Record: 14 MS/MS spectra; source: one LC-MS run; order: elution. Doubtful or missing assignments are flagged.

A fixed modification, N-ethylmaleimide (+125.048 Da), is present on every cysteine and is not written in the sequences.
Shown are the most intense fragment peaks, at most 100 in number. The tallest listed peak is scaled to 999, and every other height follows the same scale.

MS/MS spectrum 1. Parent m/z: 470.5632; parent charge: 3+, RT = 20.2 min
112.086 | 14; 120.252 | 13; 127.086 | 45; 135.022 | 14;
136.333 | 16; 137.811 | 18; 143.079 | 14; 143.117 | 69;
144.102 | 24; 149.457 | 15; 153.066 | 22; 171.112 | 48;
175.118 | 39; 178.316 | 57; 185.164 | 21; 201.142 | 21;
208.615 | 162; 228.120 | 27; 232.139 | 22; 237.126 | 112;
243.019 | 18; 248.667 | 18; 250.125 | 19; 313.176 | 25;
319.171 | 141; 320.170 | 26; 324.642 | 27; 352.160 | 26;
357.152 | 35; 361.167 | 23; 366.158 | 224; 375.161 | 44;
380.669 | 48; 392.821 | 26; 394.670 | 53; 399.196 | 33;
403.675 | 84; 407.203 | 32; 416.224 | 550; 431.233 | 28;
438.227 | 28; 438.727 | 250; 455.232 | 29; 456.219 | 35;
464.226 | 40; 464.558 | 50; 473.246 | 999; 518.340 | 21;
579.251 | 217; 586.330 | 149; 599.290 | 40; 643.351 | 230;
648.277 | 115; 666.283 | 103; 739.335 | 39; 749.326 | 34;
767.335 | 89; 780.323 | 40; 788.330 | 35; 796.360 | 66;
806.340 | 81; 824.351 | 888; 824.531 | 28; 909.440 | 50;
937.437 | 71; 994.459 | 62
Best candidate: RYSGDSTGLGPSGR
Confidence: near certain, 99%
Chemical formula: C57H92N20O22; Bond coverage: 12 of 13; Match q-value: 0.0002
Peak identities:
112.09	imm(R-NH3)
143.12	int. GL-CO
171.11	int. GL
175.12	y1+
208.62	y4++
228.12	y5-H2O++
232.14	y2+
237.13	y5++
313.18	y7-H2O++
319.17	y3+
320.17	b2+
324.64	b6-H2O++
375.16	b7-H2O++
399.20	y4-NH3+
403.68	b8-H2O++
407.20	b3+
416.22	y4+
455.23	y5-H2O+
456.22	y5-NH3+
464.23	b4+
464.56	parent-H2O+++
473.25	y5+
579.25	b5+
586.33	y6+
643.35	y7+
648.28	b6-H2O+
666.28	b6+
739.34	a7+
749.33	b7-H2O+
767.34	b7+
796.36	a8+
806.34	b8-H2O+
824.35	b8+
909.44	a9+
937.44	b9+
994.46	b10+

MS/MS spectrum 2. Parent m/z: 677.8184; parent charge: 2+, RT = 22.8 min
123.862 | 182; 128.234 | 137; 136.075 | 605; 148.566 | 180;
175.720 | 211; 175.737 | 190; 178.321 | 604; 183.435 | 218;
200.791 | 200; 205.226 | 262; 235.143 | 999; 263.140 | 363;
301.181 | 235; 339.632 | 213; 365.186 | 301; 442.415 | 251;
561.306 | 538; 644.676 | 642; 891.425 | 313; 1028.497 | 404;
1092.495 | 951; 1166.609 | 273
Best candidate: VYSNNDTPVAM[+15.9949]K
Confidence: very likely, 90%
Chemical formula: C57H91N15O21S; Bond coverage: 4 of 11; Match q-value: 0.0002; Organism: Rhodotorula toruloides
Peak identities:
136.08	imm(Y)
235.14	a2+
263.14	b2+
365.19	y3+
561.31	y5+
891.43	y8+
1028.50	y10-CH4SO+
1092.50	y10+

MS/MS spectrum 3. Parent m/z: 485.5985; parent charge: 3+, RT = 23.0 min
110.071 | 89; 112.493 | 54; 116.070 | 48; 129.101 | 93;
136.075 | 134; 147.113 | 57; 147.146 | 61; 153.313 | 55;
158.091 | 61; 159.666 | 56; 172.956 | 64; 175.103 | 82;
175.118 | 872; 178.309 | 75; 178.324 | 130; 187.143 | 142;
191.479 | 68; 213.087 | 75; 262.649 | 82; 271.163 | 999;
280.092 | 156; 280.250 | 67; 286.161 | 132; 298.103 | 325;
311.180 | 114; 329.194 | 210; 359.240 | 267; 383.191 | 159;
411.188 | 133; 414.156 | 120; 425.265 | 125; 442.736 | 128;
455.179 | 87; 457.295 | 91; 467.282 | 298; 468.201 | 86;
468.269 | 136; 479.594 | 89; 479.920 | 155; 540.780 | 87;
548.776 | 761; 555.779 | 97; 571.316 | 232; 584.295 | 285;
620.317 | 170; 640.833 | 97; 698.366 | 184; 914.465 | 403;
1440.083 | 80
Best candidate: RRLDQSGAPDAIR
Confidence: very likely, 90%
Chemical formula: C59H103N23O20; Bond coverage: 5 of 12; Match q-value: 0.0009
Peak identities:
158.09	y1-NH3+
175.12	y1+
213.09	int. PD
262.65	b4-NH3++
271.16	b4++
286.16	y5++
359.24	y3+
442.74	b8++
479.59	parent-H2O+++
479.92	parent-NH3+++
548.78	b10++
571.32	y5+
584.30	b11++
640.83	b12++
914.47	y9+

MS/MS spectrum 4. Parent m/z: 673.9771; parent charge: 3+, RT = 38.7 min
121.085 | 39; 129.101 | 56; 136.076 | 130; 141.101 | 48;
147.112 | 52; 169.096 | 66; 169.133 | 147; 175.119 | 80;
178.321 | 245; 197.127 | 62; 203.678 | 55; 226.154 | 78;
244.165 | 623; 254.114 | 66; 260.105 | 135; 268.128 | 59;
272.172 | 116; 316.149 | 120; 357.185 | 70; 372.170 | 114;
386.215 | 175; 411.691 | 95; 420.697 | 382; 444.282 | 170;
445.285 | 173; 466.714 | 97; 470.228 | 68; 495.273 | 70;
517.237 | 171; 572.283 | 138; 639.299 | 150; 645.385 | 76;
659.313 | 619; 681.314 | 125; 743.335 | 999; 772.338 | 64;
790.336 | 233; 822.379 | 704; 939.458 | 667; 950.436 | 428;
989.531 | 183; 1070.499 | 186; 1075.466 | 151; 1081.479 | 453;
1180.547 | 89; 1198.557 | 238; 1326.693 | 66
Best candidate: DRSTGPEPVMQYSADNPR
Confidence: near certain, 99%
Chemical formula: C83H130N26O31S; Bond coverage: 11 of 17; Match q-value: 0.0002
Peak identities:
136.08	imm(Y)
169.13	int. PV-CO
175.12	y1+
197.13	int. PV
272.17	y2+
372.17	b7++
386.22	y3+
411.69	y7++
420.70	b8++
466.71	y8-H2O++
470.23	b9++
517.24	b5+
572.28	y5+
639.30	y11++
659.31	y6+
681.31	b12++
743.34	b7+
772.34	y14-NH3++
822.38	y7+
939.46	b9+
950.44	y8+
1070.50	b10+
1081.48	y9+
1180.55	y10+
1198.56	b11+

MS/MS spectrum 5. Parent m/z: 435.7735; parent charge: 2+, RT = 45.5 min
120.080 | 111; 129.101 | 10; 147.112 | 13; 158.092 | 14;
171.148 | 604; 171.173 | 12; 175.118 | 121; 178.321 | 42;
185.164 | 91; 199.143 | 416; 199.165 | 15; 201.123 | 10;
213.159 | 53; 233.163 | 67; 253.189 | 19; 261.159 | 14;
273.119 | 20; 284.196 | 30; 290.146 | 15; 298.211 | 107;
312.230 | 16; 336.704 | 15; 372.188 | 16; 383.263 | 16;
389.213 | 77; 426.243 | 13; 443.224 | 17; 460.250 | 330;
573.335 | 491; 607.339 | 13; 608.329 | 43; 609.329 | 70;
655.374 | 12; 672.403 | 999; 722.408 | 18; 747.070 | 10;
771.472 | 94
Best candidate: VVVLAVDR
Confidence: near certain, 99%
Chemical formula: C39H71N11O11; Bond coverage: 7 of 7; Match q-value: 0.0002
Peak identities:
158.09	y1-NH3+
171.15	a2+
175.12	y1+
185.16	int. VL-CO
199.14	b2+
213.16	int. VL
273.12	y2-NH3+
284.20	int. VLA
290.15	y2+
298.21	b3+
312.23	int. VVL
336.70	y6++
372.19	y3-NH3+
383.26	int. VVLA
389.21	y3+
443.22	y4-NH3+
460.25	y4+
573.34	y5+
655.37	y6-NH3+
672.40	y6+
771.47	y7+

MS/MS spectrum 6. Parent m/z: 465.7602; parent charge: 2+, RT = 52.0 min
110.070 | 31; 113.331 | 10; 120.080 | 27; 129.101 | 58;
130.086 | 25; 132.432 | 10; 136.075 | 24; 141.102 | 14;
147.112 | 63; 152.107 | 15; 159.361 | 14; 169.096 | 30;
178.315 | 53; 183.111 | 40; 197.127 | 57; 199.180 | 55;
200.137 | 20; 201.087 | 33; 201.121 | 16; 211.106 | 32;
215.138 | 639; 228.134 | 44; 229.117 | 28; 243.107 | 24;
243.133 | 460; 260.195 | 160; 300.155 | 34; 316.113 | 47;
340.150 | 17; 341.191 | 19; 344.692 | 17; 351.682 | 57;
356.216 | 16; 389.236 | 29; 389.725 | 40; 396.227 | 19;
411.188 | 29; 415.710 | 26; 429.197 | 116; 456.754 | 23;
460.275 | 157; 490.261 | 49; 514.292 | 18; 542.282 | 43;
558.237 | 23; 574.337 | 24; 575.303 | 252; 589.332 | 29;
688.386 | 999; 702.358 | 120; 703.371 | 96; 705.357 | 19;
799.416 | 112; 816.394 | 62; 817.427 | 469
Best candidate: LELDAELK
Confidence: near certain, 99%
Chemical formula: C41H71N9O15; Bond coverage: 7 of 7; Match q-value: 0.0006
Peak identities:
129.10	y1-H2O+
130.09	y1-NH3+
147.11	y1+
201.09	int. AE
201.12	int. LD-CO
215.14	a2+
229.12	int. LD
243.13	b2+
260.20	y2+
300.16	int. LDA
316.11	int. DAE
344.69	y6++
356.22	b3+
389.24	y3+
429.20	int. ELDA
456.75	parent-H2O++
460.28	y4+
542.28	b5+
575.30	y5+
688.39	y6+
799.42	y7-H2O+
817.43	y7+

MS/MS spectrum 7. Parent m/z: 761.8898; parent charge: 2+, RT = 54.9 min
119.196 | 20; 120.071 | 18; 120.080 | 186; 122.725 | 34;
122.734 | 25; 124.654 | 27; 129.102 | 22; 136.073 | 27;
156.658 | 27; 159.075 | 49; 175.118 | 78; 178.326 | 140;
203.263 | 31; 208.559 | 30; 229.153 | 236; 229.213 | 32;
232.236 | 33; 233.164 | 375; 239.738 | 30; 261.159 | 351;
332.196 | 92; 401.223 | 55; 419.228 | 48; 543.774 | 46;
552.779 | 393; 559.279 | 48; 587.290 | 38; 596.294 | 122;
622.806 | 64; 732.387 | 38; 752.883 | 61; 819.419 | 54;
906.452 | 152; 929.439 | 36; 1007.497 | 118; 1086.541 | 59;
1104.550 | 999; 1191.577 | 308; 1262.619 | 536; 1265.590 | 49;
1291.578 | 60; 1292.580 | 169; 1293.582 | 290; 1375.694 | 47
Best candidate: FLASPTSSESVLER
Confidence: near certain, 99%
Chemical formula: C66H107N17O24; Bond coverage: 9 of 13; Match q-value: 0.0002
Peak identities:
120.08	imm(F)
159.08	int. AS
175.12	y1+
233.16	a2+
261.16	b2+
332.20	b3+
419.23	b4+
543.77	y10-H2O++
552.78	y10++
587.29	y11-H2O++
596.29	y11++
622.81	y12-H2O++
732.39	y6+
752.88	parent-H2O++
819.42	y7+
906.45	y8+
1007.50	y9+
1086.54	y10-H2O+
1104.55	y10+
1191.58	y11+
1262.62	y12+
1375.69	y13+

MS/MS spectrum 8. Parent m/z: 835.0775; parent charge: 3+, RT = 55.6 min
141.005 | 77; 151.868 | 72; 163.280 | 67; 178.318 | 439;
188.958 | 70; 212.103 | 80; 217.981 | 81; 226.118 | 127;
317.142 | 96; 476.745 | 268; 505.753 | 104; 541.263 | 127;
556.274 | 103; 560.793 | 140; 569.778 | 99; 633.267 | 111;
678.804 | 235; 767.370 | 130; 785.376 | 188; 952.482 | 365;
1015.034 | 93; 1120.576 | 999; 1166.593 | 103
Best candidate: ASASPASAAAPQAGSSAPAPFNYAAAAK
Confidence: toss-up, 60%
Peak identities:
212.10	b3-H2O+
226.12	int. PQ
317.14	b4+
476.75	y9++
560.79	y11++
767.37	b10-H2O+
785.38	b10+
952.48	y9+
1120.58	y11+

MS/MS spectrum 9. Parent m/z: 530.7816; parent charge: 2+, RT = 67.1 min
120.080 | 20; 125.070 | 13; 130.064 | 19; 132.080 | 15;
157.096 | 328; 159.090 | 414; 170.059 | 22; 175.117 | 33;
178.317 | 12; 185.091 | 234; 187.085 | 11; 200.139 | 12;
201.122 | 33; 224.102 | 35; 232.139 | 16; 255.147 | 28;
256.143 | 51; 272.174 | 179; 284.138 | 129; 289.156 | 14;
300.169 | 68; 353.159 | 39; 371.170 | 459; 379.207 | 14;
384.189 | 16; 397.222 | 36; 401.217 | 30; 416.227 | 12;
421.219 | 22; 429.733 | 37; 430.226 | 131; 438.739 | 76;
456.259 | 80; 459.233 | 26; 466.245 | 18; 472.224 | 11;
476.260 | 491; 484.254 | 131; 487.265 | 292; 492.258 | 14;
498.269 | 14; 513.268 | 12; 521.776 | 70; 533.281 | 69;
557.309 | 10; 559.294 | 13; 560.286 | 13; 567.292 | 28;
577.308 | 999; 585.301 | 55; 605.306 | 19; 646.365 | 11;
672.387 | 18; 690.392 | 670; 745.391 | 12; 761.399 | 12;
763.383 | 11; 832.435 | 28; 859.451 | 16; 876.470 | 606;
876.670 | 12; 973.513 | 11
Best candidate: SPWITPFGR
Confidence: near certain, 99%
Chemical formula: C51H73N13O12; Bond coverage: 8 of 8; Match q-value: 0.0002
Peak identities:
120.08	imm(F)
157.10	a2+
159.09	imm(W)
175.12	y1+
185.09	b2+
232.14	y2+
256.14	int. PW-CO
272.17	int. WI-CO
284.14	int. PW
289.16	y5++
300.17	int. WI
353.16	b3-H2O+
371.17	b3+
379.21	y3+
397.22	int. PWI
401.22	int. WIT
429.73	y7-H2O++
430.23	y7-NH3++
438.74	y7++
456.26	a4+
459.23	y4-NH3+
466.25	b4-H2O+
476.26	y4+
484.25	b4+
487.27	y8++
498.27	int. PWIT
521.78	parent-H2O++
557.31	a5+
559.29	y5-H2O+
560.29	y5-NH3+
567.29	b5-H2O+
577.31	y5+
585.30	b5+
672.39	y6-H2O+
690.39	y6+
859.45	y7-NH3+
876.47	y7+
973.51	y8+

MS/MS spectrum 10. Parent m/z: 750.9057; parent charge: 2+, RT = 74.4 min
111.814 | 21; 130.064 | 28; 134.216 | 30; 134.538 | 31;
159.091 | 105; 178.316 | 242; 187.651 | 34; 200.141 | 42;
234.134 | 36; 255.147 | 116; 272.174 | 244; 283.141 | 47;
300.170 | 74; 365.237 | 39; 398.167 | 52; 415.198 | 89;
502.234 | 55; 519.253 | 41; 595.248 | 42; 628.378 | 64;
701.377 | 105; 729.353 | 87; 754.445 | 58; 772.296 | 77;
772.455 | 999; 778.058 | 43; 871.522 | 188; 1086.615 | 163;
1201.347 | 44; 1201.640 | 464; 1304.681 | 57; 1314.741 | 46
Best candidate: WLDSQVPGLSGLTK
Confidence: very likely, 90%
Chemical formula: C68H109N17O21; Bond coverage: 6 of 13; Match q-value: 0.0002
Peak identities:
159.09	imm(W)
272.17	a2+
300.17	b2+
415.20	b3+
502.23	b4+
729.35	b6+
754.45	y8-H2O+
772.46	y8+
871.52	y9+
1086.62	y11+
1201.64	y12+
1314.74	y13+

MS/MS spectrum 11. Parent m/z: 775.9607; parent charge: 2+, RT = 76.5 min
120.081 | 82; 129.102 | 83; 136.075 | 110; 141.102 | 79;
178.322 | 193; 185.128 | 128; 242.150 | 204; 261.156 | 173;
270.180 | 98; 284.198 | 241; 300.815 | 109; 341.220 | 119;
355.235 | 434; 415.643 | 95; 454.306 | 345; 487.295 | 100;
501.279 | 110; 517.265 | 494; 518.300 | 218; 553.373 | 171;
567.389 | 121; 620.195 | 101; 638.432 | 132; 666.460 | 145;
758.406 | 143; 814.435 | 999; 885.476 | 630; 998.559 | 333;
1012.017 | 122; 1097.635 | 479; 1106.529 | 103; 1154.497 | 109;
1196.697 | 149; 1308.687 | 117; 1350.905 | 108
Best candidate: AIVAVVLAPSLPSEGK
Confidence: near certain, 99%
Chemical formula: C71H123N17O21; Bond coverage: 8 of 15; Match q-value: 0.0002; Organism: Rhodotorula toruloides
Peak identities:
129.10	y1-H2O+
185.13	b2+
284.20	b3+
355.24	b4+
454.31	b5+
517.27	y5+
553.37	b6+
666.46	b7+
814.44	y8+
885.48	y9+
998.56	y10+
1097.64	y11+
1196.70	y12+

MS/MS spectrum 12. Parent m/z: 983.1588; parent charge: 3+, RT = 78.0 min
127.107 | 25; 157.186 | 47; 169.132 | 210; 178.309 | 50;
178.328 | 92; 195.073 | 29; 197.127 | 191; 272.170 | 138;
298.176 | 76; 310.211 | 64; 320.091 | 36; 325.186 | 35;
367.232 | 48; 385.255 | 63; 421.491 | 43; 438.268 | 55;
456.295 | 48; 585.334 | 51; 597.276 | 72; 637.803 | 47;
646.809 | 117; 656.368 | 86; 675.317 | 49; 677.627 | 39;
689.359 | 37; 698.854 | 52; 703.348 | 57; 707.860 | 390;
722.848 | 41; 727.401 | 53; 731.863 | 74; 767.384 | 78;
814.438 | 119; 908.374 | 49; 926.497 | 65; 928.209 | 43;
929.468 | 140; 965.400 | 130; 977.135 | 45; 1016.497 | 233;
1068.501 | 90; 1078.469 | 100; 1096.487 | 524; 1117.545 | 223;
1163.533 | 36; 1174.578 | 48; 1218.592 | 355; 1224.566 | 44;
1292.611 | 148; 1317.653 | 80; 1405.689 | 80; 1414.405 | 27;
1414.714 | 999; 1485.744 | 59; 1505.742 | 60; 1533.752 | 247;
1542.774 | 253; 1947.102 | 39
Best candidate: EDAHDGTISGLPVLGAPVTTSDSAAEALPR
Confidence: near certain, 99%
Chemical formula: C125H203N35O47; Bond coverage: 18 of 29; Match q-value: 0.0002
Peak identities:
169.13	int. PV-CO
197.13	int. PV
272.17	y2+
298.18	int. PVT
310.21	int. LPV
325.19	int. GAPV
367.23	int. GLPV
385.26	y3+
438.27	int. PVLGA
456.30	y4+
585.33	y5+
597.28	b12++
637.80	b13-H2O++
646.81	b13++
656.37	y6+
698.85	y14-H2O++
703.35	b14++
707.86	y14++
722.85	b15-H2O++
727.40	y7+
731.86	b15++
767.38	b16++
814.44	y8+
908.37	b9-H2O+
926.50	y19++
929.47	y9+
965.40	b10-H2O+
1016.50	y10+
1078.47	b11-H2O+
1096.49	b11+
1117.55	y11+
1218.59	y12+
1292.61	b13+
1317.65	y13+
1405.69	b14+
1414.71	y14+
1485.74	y15+
1533.75	b16+
1542.77	y16+

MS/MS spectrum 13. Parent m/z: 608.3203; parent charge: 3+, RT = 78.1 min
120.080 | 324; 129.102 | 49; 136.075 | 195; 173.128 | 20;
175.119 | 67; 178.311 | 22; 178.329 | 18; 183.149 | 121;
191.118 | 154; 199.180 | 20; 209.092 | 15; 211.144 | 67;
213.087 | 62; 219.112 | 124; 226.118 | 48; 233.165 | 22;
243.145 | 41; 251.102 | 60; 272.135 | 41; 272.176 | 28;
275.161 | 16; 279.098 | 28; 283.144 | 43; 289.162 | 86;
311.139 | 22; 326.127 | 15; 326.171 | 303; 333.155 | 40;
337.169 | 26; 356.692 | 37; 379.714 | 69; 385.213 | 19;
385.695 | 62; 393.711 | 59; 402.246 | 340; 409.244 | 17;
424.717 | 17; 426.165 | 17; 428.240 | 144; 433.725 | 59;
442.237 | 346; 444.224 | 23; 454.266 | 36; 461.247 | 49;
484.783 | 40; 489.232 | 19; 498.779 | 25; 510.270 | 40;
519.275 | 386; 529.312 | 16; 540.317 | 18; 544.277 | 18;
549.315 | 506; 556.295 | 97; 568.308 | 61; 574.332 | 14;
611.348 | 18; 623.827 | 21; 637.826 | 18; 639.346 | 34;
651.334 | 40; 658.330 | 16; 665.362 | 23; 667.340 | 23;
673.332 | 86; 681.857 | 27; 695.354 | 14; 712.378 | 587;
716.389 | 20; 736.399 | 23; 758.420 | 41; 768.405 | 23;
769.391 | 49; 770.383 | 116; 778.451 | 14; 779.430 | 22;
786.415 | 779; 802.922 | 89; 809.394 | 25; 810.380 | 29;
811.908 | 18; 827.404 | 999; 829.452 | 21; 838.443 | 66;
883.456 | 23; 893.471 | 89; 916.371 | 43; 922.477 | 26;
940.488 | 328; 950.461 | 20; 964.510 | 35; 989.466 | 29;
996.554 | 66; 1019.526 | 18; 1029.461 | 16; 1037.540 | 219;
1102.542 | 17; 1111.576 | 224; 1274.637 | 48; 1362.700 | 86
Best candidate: FANKPDLPLDYFINR
Confidence: near certain, 99%
Chemical formula: C86H127N21O23; Bond coverage: 13 of 14; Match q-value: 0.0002
Peak identities:
120.08	imm(F)
136.08	imm(Y)
175.12	y1+
183.15	int. LP-CO
191.12	a2+
211.14	int. LP
213.09	int. PD
219.11	b2+
243.15	int. NK
251.10	int. DY-CO
272.14	y2-NH3+
275.16	y4++
279.10	int. DY
283.14	int. YF-CO
289.16	y2+
311.14	int. YF
326.17	int. PDL
333.16	b3+
337.17	b6++
356.69	y5++
393.71	b7++
402.25	y3+
426.17	int. DYF
433.73	b8-NH3++
442.24	b8++
444.22	b4-NH3+
454.27	int. KPDL
461.25	b4+
489.23	int. PLDY
498.78	b9++
510.27	y8-H2O++
519.28	y8++
549.32	y4+
556.30	b10++
637.83	b11++
651.33	int. PDLPLD
673.33	b6+
681.86	y11++
695.35	y5-NH3+
712.38	y5+
758.42	a7+
768.41	b7-H2O+
769.39	b7-NH3+
786.42	b7+
802.92	y13++
809.39	y6-H2O+
810.38	y6-NH3+
827.40	y6+
838.44	y14++
922.48	y7-H2O+
940.49	y7+
996.55	b9+
1019.53	y8-H2O+
1037.54	y8+
1111.58	b10+
1274.64	b11+
1362.70	y11+

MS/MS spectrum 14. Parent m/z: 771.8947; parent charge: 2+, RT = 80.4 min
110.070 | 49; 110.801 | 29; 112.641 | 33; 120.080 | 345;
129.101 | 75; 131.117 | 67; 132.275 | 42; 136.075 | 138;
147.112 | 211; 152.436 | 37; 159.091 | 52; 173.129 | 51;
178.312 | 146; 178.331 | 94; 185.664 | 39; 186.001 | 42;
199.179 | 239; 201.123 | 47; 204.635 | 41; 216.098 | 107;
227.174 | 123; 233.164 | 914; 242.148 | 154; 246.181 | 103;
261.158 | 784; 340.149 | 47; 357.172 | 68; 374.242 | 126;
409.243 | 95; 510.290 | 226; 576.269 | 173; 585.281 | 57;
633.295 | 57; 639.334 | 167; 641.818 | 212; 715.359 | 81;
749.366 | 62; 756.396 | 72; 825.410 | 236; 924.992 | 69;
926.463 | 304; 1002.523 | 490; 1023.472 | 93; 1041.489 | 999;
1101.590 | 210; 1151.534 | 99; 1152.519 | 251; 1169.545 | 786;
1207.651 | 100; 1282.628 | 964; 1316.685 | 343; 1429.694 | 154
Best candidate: LFLQDTWETYVK
Confidence: near certain, 99%
Chemical formula: C74H107N15O21; Bond coverage: 11 of 11; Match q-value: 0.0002
Peak identities:
120.08	imm(F)
129.10	y1-H2O+
136.08	imm(Y)
147.11	y1+
159.09	imm(W)
233.16	a2+
242.15	int. LQ
246.18	y2+
261.16	b2+
374.24	b3+
409.24	y3+
510.29	y4+
576.27	y9-H2O++
585.28	y9++
639.33	y5+
641.82	y10++
715.36	y11++
825.41	y6+
926.46	y7+
1023.47	y8-H2O+
1041.49	y8+
1151.53	y9-H2O+
1152.52	y9-NH3+
1169.55	y9+
1282.63	y10+
1429.69	y11+

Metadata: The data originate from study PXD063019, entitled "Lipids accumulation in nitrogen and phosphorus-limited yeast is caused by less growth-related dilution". The study covers Yarrowia lipolytica and Rhodotorula toruloides. Experimental condition: strain: IFO0880; material: cells; method: label-free data-dependent acquisition, Orbitrap Fusion Lumos. Digestion was done with trypsin. Frag. method: HCD.